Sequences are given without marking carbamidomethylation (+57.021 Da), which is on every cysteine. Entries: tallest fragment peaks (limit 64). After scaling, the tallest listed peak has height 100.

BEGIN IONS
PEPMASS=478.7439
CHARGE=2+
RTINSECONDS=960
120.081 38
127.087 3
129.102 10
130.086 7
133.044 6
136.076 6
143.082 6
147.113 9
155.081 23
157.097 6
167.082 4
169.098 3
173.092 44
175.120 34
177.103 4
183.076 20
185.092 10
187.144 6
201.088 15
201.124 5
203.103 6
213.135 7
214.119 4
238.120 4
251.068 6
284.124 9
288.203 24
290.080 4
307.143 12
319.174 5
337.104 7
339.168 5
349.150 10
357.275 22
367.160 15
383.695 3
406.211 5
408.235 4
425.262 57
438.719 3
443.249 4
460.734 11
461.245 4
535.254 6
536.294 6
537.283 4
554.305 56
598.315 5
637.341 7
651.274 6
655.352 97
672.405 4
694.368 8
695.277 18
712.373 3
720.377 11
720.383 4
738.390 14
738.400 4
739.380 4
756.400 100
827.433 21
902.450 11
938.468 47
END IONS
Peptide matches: {"EATTEHIR": 0.99}
PTMs: none; Theoretical neutral mass: 955.4723 Da; Error: +1.0 ppm; Bonds covered: 7 of 7; From protein: Talin-1 (TLN1, Q9Y490); Residues: 2147-2154; Organism: Homo sapiens; Precursor neutral mass: 955.473 Da; Cleavage: one end was not made by the enzyme
Ion assignments:
y1 175.120
y2 288.203
y3 425.262
y4 554.305
y5 655.352
y6 756.400
y7 827.433
b2 201.088
y3-NH3 408.235
y4-H2O 536.294
y4-NH3 537.283
y5-H2O 637.341
y5-H2O++ 319.174
y6-H2O 738.390
y6-NH3 739.380
b2-H2O 183.076
b3-H2O 284.124
b6-H2O 651.274
a2 173.092
internal-TT-H2O 185.092
internal-TT 203.103

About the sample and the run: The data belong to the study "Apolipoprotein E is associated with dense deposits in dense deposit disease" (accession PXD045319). The sample derives from Homo sapiens. The sample: material: laser-microdissected glomeruli (FFPE kidney biopsy). Digestion: trypsin.